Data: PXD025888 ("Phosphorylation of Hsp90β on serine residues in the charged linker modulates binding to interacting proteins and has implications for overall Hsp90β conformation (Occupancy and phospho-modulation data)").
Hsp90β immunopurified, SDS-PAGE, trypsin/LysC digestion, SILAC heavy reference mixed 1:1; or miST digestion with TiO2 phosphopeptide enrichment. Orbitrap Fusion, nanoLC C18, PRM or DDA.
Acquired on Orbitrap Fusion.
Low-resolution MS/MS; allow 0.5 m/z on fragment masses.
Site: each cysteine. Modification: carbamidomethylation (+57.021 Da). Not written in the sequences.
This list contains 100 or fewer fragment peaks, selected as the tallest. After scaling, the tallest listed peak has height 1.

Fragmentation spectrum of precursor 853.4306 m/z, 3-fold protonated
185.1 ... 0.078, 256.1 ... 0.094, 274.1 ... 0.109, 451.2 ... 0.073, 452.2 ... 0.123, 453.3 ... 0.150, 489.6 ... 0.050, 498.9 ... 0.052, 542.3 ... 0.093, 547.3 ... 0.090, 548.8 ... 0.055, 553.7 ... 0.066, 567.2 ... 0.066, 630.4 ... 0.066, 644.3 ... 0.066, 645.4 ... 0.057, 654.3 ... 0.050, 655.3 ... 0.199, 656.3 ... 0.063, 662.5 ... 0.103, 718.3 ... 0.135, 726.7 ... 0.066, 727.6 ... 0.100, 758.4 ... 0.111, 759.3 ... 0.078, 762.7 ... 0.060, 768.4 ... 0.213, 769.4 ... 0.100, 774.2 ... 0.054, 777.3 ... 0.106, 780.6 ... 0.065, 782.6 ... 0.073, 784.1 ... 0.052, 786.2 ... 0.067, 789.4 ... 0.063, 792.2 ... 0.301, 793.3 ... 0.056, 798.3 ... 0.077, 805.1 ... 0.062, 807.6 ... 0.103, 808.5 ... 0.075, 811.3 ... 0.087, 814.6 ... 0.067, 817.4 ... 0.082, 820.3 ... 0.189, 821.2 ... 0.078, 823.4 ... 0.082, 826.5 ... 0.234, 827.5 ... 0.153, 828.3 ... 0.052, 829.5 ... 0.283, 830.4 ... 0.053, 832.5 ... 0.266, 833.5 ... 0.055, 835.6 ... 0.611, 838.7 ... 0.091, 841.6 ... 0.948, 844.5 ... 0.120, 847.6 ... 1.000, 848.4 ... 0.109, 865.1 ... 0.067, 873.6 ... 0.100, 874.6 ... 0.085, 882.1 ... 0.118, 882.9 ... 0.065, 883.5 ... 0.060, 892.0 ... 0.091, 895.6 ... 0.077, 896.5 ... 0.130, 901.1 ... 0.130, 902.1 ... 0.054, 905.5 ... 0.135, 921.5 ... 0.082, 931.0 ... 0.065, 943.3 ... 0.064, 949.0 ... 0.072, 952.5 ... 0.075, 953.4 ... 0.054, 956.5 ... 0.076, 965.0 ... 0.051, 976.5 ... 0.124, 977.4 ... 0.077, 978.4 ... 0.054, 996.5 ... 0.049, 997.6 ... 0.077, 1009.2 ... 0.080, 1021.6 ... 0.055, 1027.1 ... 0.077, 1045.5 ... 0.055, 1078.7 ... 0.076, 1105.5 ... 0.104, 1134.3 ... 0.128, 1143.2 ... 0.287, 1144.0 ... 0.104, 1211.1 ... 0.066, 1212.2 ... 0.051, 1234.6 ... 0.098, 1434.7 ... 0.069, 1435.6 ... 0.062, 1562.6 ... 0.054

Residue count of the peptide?
21 residues in total.

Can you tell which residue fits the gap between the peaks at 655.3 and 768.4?
The match is leucine or isoleucine (L/I): gap 113.1, residue mass 113.1.

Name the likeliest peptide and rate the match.
* HK(+8.01)ENLQHTQAEEEAHLLTQQR(+10.01) (prob. 99%)

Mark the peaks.
847.6: p-H2O+++
792.2: b13++ or b20+++
1143.2: y19++
832.5: y14++
768.4: y6+
655.3: y5+
453.3: y7++
718.3: y12++ or b12-H2O++
905.5: y7+
901.1: y15++
976.5: y8+
758.4: b6+
274.1: b2+
1105.5: y9+
769.4: y6+ 13C
727.6: b12++
1234.6: y10+
256.1: b2-H2O+
542.3: y4+
892.0: y15-H2O++
823.4: y14-H2O++
185.1: y1+
977.4: y8+ 13C
1078.7: y18++
952.5: b16++
1434.7: y12+
630.4: b5+
1211.1: y20++
656.3: y5+ 13C
1021.6: y17++
1562.6: y13+
498.9: b8++
965.0: y16++
996.5: b8+

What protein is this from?
Serine/threonine-protein kinase TAO3 (TAOK3, Q9H2K8), residues 585 to 605.

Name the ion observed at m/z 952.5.
The peak at m/z 952.5 is the ion b16++, which here means the first 16 residues (HKENLQHTQAEEEAHL), charge 2+.

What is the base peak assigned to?
m/z 847.6 is due to p-H2O+++, that is, the whole peptide after loss of water.

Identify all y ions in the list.
y1, y4, y5, y6, y7, y8, y9, y10, y12, y13, y14, y15, y16, y17, y18, y19 and y20.